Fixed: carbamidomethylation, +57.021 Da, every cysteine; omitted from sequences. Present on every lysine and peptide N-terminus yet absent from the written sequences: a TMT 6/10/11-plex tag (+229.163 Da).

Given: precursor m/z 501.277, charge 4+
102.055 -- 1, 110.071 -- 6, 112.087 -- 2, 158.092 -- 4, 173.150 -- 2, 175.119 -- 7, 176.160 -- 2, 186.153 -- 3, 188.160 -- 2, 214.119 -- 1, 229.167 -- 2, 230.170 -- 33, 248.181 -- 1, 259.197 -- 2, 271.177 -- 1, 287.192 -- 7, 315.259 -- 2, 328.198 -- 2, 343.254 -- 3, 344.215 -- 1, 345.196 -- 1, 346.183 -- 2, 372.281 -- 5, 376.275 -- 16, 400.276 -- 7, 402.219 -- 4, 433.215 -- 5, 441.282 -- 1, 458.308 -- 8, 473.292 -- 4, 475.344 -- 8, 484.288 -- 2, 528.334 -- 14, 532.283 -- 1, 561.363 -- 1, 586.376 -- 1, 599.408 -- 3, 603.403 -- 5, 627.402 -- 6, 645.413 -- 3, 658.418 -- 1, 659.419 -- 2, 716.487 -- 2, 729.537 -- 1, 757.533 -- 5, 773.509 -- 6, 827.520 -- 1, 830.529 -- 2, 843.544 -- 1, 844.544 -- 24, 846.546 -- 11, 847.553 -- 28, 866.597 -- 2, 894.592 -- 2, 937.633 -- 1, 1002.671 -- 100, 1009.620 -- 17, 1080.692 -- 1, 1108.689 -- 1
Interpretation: LGKHDVTCTVSGGGR (near certain, 99%)
Monoisotopic mass: 2001.0831 Da
Share of listed intensity explained: 27%
Cleavages seen: 10 of 14
What each peak is: 230.17 (cleaved tag); 1009.62 (b5); 175.12 (y1); 400.28 (b2); 110.07 (Imm-H); 433.22 (y5); 372.28 (a2); 757.53 (b3); 158.09 (y1-NH3); 343.25 (b1); 315.26 (a1); 866.60 (a4); 894.59 (b4); 112.09 (Imm-R-NH3); 346.18 (y4); 1080.69 (a6); 532.28 (y6); 1108.69 (b6); 729.54 (a3)

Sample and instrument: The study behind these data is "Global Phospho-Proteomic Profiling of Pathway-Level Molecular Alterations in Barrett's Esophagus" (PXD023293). Sample from Homo sapiens. Sample conditions: material: esophageal biopsy; multiplexed: Barrett's esophagus, paired adjacent normal and non-Barrett's control biopsies. Proteins were subjected to digestion with trypsin. Instrument | Q Exactive HF-X. Note that fragments of known charge are reported as if singly charged.